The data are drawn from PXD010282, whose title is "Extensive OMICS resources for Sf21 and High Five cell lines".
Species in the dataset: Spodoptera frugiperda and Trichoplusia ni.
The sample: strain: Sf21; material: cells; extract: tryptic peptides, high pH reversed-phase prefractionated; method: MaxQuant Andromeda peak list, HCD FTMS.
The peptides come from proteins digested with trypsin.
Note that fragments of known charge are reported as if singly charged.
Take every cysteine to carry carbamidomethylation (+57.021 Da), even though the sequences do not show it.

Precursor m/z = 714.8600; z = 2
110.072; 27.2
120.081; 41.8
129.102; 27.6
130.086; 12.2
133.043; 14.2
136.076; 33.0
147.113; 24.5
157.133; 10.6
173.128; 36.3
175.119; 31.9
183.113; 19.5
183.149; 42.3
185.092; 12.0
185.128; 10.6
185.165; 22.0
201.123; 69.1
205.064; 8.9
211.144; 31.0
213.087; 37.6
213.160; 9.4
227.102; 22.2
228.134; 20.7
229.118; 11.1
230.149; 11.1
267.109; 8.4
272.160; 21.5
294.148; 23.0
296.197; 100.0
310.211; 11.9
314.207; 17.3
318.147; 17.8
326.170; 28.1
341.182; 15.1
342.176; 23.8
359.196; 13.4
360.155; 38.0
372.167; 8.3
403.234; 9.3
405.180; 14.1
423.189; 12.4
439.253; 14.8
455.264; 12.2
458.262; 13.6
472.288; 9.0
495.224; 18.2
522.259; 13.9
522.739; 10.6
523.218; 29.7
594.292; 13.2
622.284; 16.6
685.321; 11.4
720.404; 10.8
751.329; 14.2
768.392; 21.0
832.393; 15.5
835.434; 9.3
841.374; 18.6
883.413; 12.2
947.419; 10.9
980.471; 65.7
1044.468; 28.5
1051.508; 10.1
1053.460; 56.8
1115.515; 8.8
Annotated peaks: Imm-F (120.081), y1-H2O (129.102), y1-NH3 (130.086), Imm-Y (136.076), y1 (147.113), a2 (173.128), b2-H2O (183.113), b2 (201.123), y2-CH4SO (230.149), internal-SLA (272.160), y2 (294.148), b3-H2O (296.197), b3 (314.207), internal-PDF (360.155), y3-H2O (405.180), y3 (423.189), y4-CH4SO (458.262), y4 (522.259), y8²⁺ (522.739), internal-PDFY (523.218), internal-PDFYV (622.284), y5 (685.321), internal-PDFYVE (751.329), y6-CH4SO (768.392), y6 (832.393), y7-CH4SO (883.413), y7 (947.419), y8-CH4SO (980.471), y8 (1044.468), y9-CH4SO (1051.508), y9 (1115.515)
Potential peptides:
1. LSLAPDFYVEM[Oxidation]K, probability 0.99
Modified residues: oxidation on M11
Formula: C66H101N13O20S
Mass error: +3.4 ppm
Intensity explained: 56%
Bonds covered: 10 of 11
Residues whose order the peaks leave open: L1-S2